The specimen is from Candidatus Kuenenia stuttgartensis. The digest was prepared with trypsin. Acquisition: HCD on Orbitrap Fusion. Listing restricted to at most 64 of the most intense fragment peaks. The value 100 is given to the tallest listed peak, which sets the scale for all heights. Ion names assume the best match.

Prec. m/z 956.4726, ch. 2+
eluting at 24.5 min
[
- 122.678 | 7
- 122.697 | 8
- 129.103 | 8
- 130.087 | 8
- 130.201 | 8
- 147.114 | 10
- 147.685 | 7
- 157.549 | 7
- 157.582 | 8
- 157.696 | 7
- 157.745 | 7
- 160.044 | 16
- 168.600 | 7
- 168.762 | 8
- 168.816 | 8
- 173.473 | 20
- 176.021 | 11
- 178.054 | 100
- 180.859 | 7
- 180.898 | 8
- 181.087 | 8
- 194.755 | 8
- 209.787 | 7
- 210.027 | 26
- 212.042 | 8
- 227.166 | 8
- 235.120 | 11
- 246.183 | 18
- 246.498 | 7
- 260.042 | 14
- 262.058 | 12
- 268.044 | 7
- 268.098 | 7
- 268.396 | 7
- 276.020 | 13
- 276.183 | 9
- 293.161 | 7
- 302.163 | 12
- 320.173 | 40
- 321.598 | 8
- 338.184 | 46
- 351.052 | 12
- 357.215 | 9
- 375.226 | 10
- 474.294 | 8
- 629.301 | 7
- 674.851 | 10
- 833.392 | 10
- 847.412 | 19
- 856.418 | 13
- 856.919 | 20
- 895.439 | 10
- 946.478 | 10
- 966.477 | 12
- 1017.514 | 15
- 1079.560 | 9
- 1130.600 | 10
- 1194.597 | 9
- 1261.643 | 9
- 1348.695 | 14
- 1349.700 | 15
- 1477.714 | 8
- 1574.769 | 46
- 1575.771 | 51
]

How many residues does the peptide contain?
Length: 17 residues.

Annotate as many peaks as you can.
[(147.11, "y1 +K"), (246.18, "y2 +V"), (375.23, "y3 +E"), (474.29, "y4 +V"), (833.39, "y7 +DDE"), (946.48, "y8 +I"), (1017.51, "y9 +A"), (1130.60, "y10 +L"), (1261.64, "y11 +M"), (1477.71, "y13 +SE"), (1574.77, "y14 +P"), (856.42, "y15^2 +H"), (338.18, "b3 +ISH"), (895.44, "b8"), (966.48, "b9 +A"), (1079.56, "b10 +I"), (1194.60, "b11 +D"), (129.10, "y1-18"), (130.09, "y1-17"), (357.22, "y3-18"), (847.41, "y15-18^2"), (320.17, "b3-18"), (629.30, "internal-PSEMLA"), (856.92, "y15^2 iso1"), (1575.77, "y14 iso1")]

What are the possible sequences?
ISHPSEMLAIDDEVEVK
Match probability: 99%